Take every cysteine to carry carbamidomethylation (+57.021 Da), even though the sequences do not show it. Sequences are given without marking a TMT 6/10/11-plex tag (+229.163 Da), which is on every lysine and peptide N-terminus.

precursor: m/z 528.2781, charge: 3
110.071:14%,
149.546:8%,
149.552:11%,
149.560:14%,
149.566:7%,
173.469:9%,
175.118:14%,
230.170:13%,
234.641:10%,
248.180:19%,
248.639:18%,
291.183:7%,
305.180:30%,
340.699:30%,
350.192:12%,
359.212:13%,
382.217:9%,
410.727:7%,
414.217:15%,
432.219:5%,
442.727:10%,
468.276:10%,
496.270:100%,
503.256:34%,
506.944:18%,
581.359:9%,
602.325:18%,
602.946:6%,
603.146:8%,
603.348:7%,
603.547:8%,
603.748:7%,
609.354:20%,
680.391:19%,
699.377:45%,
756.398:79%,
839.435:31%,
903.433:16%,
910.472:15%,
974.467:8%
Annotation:
175.118 y1 +R
432.219 y3 +QE
503.256 y4 +A
602.325 y5 +V
699.377 y6 +P
350.192 y6++
756.398 y7 +G
903.433 y8 +M[Oxidation]
974.467 y9 +A
359.212 b1 +E
496.270 b2 +H
248.639 b2++
609.354 b3 +L
305.180 b3++
680.391 b4 +A
340.699 b4++
414.217 b5++ +M[Oxidation]
442.727 b6++ +G
839.435 y8-CH4SO
910.472 y9-CH4SO
468.276 a2
581.359 a3
506.944 precursor-CH4SO+++
110.071 imm. H
230.170 whole tag
Peptide call: EHLAM[Oxidation]GPVAQER (99%)
Calculated monoisotopic mass: 1581.8136 Da | Matched intensity: 81% | Bonds covered: 10 of 11 | Protein's organism: Chaetomium thermophilum | Observed mass: 1581.812 Da

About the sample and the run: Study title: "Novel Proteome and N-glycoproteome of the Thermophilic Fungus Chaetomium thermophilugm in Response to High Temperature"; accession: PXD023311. Sample source (organism): Thermochaetoides thermophila. Experimental condition: strain: CGMCC 3.17990; material: mycelium; medium: CCM medium; time: 3 days growth; temperature: 30, 50 and 55 °C mixed in one TMT set; fraction: 8. The protein sample was treated with trypsin for digestion. Spectra from Q Exactive Plus, fragmentation method HCD.